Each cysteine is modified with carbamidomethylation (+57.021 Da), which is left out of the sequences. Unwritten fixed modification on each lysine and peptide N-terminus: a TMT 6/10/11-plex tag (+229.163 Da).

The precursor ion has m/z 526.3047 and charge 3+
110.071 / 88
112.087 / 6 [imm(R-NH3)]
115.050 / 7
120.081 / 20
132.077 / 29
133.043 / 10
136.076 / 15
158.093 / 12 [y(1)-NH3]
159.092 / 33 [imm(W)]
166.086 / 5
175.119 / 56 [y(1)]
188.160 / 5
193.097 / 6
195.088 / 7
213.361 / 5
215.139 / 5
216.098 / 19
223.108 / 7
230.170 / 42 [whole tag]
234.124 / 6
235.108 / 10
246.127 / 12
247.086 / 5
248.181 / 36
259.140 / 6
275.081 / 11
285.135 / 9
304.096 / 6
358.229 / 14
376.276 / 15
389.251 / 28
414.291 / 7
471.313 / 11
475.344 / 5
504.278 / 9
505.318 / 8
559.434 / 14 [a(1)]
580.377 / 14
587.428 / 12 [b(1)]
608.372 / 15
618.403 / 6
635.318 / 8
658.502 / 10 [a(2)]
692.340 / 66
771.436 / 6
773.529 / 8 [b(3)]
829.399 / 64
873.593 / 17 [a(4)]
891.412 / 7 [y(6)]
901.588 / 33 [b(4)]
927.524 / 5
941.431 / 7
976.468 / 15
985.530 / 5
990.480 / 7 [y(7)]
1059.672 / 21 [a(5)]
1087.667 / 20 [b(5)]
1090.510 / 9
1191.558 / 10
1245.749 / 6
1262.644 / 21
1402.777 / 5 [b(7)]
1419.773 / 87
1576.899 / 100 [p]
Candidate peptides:
  KVSQWWER 0.99
Molecular formula: C68[13C]8H115N17[15N]2O17; Calculated mass: 1575.8927 Da; Cleavages seen: 6 of 7; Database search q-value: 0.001; Protein: Very-long-chain (3R)-3-hydroxyacyl-CoA dehydratase 3 (HACD3, Q9P035); Position in protein: 85-92; Organism: Homo sapiens; Observed mass: 1575.892 Da

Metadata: In terms of species, the sample is from Homo sapiens. The sample: material: esophageal biopsy; multiplexed: Barrett's esophagus, paired adjacent normal and non-Barrett's control biopsies. The proteins had been digested by trypsin. These spectra were measured on Q Exactive HF-X. Where isotope peaks gave a fragment's charge, it was converted to its singly charged m/z.